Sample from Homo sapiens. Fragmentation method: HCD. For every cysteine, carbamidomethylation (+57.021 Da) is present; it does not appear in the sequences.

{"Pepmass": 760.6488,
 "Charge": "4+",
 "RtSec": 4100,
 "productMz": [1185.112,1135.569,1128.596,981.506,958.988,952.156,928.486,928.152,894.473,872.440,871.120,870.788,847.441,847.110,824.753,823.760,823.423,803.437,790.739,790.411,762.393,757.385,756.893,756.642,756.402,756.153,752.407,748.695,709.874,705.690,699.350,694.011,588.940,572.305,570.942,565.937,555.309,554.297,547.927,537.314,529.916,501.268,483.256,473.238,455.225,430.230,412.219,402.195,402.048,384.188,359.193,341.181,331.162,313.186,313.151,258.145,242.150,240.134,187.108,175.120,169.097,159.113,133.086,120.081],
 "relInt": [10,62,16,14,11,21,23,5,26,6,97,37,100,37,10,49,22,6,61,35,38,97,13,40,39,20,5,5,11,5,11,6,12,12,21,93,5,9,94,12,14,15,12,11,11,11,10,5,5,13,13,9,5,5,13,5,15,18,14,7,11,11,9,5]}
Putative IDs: {"VSATAAAVVPEQHASVAGQHPLDWLLTDR": 0.90}
Molecular formula: C134H211N39O42; Monoisotopic mass: 3038.5574 Da; Share of listed intensity explained: 63%; From protein: BMP/retinoic acid-inducible neural-specific protein 2 (BRINP2, Q9C0B6); Residues: 34-62
Assigned peaks:
* 175.120 = y1
* 803.437 = y6
* 1128.596 = y9
* 1135.569 = y20^2+
* 757.385 = y20^3+
* 1185.112 = y21^2+
* 790.411 = y21^3+
* 823.423 = y22^3+
* 847.110 = y23^3+
* 870.788 = y24^3+
* 894.473 = y25^3+
* 928.152 = y26^3+
* 187.108 = b2
* 258.145 = b3
* 359.193 = b4
* 430.230 = b5
* 501.268 = b6
* 572.305 = b7
* 169.097 = b2-H2O
* 240.134 = b3-H2O
* 341.181 = b4-H2O
* 412.219 = b5-H2O
* 483.256 = b6-H2O
* 554.297 = b7-H2O
* 159.113 = a2
* 756.153 = prec-H2O^4+
* 756.402 = prec-NH3^4+
* 242.150 = internal AAV
* 313.186 = internal AAAV
* 331.162 = internal SATA
* 790.739 = y21^3+ 13C
* 823.760 = y22^3+ 13C
* 847.441 = y23^3+ 13C
* 871.120 = y24^3+ 13C